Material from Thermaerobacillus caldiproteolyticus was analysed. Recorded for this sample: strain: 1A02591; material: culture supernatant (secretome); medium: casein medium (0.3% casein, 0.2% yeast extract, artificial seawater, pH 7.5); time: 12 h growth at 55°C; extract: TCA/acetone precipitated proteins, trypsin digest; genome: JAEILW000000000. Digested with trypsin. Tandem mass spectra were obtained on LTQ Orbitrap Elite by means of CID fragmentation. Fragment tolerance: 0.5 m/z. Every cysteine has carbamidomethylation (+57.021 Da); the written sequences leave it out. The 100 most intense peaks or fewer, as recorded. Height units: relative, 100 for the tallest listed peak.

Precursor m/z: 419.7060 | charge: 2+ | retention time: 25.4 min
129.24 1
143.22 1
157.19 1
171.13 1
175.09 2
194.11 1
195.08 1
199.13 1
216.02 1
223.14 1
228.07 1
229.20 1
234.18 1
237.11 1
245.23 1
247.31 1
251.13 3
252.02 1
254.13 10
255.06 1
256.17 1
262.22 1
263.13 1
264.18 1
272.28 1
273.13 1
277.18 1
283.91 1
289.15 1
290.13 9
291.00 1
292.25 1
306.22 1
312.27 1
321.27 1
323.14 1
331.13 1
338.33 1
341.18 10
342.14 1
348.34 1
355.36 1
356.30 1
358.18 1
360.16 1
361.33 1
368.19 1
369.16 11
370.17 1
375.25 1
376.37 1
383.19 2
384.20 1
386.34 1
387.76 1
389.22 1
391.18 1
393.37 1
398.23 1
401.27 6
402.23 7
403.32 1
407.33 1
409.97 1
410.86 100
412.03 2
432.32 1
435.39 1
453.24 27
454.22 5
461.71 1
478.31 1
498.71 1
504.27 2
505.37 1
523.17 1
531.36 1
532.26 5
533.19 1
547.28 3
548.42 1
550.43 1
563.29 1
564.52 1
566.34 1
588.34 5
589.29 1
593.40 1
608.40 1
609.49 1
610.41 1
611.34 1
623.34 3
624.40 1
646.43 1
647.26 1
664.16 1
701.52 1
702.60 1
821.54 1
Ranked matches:
- QSGLYDR	0.95
PTMs: none; Chemical formula: C35H55N11O13; Mass error: -0.8 ppm; Explained intensity: 62%; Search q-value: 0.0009; Protein match: Lipoteichoic acid synthase (HNR31_003117, A0A7V9Z954); Protein positions: 467-473; Protein's organism: Thermaerobacillus caldiproteolyticus
Assigned peaks:
- 290.13: y2+
- 369.16: b4-NH3+
- 370.17: b4-NH3+ iso1
- 410.86: parent-H2O++
- 453.24: y3+
- 454.22: y3+ iso1
- 532.26: b5-NH3+
- 533.19: b5-NH3+ iso1
- 623.34: y5+
- 624.40: y5+ iso1